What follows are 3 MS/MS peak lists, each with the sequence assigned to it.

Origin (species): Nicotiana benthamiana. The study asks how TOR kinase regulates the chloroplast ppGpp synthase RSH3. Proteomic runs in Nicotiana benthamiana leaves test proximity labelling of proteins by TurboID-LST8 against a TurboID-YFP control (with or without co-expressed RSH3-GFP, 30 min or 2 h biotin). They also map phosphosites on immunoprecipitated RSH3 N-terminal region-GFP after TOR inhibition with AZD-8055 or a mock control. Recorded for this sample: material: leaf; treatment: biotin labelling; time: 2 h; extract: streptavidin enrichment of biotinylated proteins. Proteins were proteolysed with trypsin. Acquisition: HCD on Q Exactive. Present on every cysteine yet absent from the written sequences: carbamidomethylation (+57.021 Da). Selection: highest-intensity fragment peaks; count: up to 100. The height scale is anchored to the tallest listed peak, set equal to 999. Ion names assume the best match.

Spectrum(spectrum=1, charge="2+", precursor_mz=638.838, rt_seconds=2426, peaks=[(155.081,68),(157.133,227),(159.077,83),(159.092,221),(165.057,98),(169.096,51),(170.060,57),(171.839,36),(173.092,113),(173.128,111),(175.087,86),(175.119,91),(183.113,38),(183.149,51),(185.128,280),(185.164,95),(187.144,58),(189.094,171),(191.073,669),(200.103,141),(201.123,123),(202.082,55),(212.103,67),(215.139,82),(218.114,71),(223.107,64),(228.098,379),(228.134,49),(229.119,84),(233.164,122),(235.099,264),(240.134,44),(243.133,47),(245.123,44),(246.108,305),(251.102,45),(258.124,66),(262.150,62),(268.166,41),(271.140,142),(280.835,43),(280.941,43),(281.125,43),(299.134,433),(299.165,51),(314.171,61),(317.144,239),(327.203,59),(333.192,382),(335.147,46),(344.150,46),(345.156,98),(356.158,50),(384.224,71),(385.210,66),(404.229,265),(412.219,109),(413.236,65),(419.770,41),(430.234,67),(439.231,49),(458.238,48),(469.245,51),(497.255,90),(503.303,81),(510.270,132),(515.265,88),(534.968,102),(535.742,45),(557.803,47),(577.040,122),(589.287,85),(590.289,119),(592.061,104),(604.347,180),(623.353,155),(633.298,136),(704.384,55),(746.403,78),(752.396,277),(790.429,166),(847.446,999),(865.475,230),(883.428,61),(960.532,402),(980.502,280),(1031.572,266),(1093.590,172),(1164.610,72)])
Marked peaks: 333.19 -> y2, 404.23 -> y3, 503.30 -> y4, 604.35 -> y5, 790.43 -> y6, 847.45 -> y7, 960.53 -> y8, 1031.57 -> y9, 246.11 -> b3, 317.14 -> b4, 430.23 -> b5, 557.80 -> y10-18^2, 228.10 -> b3-18, 299.13 -> b4-18, 412.22 -> b5-18, 469.25 -> b6-18, 218.11 -> a3, 345.16 -> internal GWT, 458.24 -> internal LGWT, 159.09 -> immonium W
Assignment: SGTALGWTVAWK, probability 99%
Calculated monoisotopic mass: 1275.6612 Da | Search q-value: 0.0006

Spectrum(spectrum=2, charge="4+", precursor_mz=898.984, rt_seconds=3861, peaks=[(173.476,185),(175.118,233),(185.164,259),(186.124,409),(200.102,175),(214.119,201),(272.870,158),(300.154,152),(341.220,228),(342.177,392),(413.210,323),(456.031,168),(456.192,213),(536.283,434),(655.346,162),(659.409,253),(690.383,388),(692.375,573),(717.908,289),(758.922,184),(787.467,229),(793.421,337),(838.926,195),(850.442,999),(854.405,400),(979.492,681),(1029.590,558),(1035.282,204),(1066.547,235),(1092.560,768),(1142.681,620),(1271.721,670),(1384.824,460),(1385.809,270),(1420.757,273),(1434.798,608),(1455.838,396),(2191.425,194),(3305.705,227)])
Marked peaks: 175.12 -> y1, 536.28 -> y4, 692.38 -> y6, 793.42 -> y7, 850.44 -> y8, 979.49 -> y9, 1092.56 -> y10, 341.22 -> b3, 1434.80 -> b13, 717.91 -> b13^2, 185.16 -> a2, 300.15 -> internal IEG, 456.19 -> internal PWGD
Assignment: VIQVVSDRNPVNLPWGDLGIDLVIEGTGVFVDR via the M+1 peak, probability 90%
Calculated monoisotopic mass: 3590.9097 Da | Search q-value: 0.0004

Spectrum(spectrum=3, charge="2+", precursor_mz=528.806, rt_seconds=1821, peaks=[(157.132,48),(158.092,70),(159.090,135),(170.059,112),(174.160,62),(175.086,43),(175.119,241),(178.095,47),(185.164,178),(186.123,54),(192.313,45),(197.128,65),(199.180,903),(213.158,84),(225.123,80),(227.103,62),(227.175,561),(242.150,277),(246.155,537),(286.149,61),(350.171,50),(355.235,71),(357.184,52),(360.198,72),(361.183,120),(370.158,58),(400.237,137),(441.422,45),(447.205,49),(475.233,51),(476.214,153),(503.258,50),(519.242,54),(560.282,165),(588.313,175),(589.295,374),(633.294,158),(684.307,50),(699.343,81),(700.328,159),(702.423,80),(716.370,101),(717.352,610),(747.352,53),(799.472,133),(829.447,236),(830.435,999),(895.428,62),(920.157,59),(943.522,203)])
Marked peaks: 175.12 -> y1, 246.16 -> y2, 361.18 -> y3, 717.35 -> y6, 830.44 -> y7, 943.52 -> y8, 227.18 -> b2, 158.09 -> y1-17, 699.34 -> y6-18, 700.33 -> y6-17, 350.17 -> y6-18^2, 199.18 -> a2
Assignment: LILLNEN(+0.98)AR, probability 98%
Calculated monoisotopic mass: 1055.5975 Da | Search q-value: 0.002